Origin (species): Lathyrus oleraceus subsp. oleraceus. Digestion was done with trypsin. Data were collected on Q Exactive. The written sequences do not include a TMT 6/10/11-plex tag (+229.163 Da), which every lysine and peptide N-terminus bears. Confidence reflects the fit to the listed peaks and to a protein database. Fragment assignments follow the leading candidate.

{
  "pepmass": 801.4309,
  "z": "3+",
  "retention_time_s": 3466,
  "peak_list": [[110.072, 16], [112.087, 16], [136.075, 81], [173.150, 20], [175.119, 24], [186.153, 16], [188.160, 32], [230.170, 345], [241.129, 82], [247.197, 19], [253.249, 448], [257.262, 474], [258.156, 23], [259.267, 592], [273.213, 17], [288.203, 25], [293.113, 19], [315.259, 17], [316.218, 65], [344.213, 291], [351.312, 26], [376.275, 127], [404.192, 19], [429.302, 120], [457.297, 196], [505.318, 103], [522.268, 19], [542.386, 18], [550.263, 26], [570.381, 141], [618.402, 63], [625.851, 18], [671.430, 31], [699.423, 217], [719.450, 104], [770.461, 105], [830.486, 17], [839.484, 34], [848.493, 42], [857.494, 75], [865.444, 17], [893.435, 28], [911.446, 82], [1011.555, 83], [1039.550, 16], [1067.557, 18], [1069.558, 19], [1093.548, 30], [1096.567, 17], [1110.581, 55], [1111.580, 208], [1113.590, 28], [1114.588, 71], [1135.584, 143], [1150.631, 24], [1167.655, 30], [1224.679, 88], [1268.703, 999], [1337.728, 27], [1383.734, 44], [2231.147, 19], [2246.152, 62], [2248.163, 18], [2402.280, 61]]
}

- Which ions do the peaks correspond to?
  * 376.28 = y1 +K
* 505.32 = y2 +E
* 618.40 = y3 +I
* 719.45 = y4 +T
* 848.49 = y5 +E
* 1011.56 = y6 +Y
* 1167.66 = y7 +R
* 1268.70 = y8 +T
* 344.21 = b1 +N
* 457.30 = b2 +I
* 570.38 = b3 +L
* 699.42 = b4 +E
* 770.46 = b5 +A
* 857.49 = b6 +S
* 830.49 = y5-H2O
* 1150.63 = y7-NH3
* 625.85 = y8-H2O(2+)
* 839.48 = b6-H2O
* 316.22 = a1
* 429.30 = a2
* 542.39 = a3
* 671.43 = a4
* 2402.28 = precursor
* 258.16 = internal TR
* 293.11 = internal YE
* 550.26 = internal TRYE
* 112.09 = Imm-R-NH3
* 136.08 = Imm-Y
* 230.17 = intact tag

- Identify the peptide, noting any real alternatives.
  NILEASYNTRYETIEK - probable, 90%

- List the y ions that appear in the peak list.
  y1, y2, y3, y4, y5, y6, y7 and y8.

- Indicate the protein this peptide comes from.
  Convicilin (CVCB, P13919, Pisum sativum), residues 345 to 360; the same sequence is also encoded elsewhere (other genes: 1).

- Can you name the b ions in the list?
  b1, b2, b3, b4, b5 and b6.